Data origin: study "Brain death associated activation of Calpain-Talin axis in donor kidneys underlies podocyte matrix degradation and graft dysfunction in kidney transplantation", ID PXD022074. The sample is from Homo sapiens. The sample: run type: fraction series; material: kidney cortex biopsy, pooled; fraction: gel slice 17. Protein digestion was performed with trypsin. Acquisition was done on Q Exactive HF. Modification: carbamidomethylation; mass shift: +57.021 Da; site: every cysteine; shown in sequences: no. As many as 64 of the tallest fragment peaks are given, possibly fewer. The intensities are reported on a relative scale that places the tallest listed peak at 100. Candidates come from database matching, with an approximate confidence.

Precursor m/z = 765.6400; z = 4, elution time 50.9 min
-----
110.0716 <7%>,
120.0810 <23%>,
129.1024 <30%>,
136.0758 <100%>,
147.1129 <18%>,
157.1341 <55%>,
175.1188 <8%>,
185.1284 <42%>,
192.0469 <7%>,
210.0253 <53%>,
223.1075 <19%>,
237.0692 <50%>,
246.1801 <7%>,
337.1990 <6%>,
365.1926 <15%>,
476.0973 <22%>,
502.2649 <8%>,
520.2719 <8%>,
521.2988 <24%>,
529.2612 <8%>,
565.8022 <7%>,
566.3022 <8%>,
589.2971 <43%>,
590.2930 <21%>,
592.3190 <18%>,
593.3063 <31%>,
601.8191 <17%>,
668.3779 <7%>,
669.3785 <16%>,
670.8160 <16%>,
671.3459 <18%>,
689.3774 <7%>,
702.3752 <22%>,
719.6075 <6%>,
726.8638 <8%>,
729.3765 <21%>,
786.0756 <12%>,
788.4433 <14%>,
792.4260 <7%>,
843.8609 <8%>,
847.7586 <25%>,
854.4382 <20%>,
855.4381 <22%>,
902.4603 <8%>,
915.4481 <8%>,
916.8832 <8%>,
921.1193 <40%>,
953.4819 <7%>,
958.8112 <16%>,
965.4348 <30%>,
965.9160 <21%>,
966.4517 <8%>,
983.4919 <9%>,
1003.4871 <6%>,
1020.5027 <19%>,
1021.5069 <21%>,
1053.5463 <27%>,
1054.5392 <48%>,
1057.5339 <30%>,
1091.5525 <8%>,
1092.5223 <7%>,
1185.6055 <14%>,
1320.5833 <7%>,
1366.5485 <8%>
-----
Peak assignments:
  175.12 y1 +R
  592.32 y6
  729.38 y7 +H
  365.19 y7++
  1057.53 y11
  529.26 y11++
  1185.61 y12 +K
  593.31 y12++
  671.35 y14++ +GV
  792.43 y16++ +LQ(+0.98)
  786.08 y22+++
  719.61 y27++++
  185.13 b2 +AL
  726.86 y15-H2O++
  1021.51 b19-H2O++
  157.13 a2
  110.07 imm. H
  120.08 imm. F
  136.08 imm. Y
Peptide call: ALLGYADNQCKLELQ(+0.98)GVKGGVDHAAAFGR
Confidence: medium
Alternatives: ALLGYADN(+0.98)QCKLELQGVKGGVDHAAAFGR (very low); ALLGYADNQCKLELQGVKGGVDHAAAFGR selected as M+1 (very low)
Source protein: Glyoxalase domain-containing protein 4 (GLOD4, Q9HC38)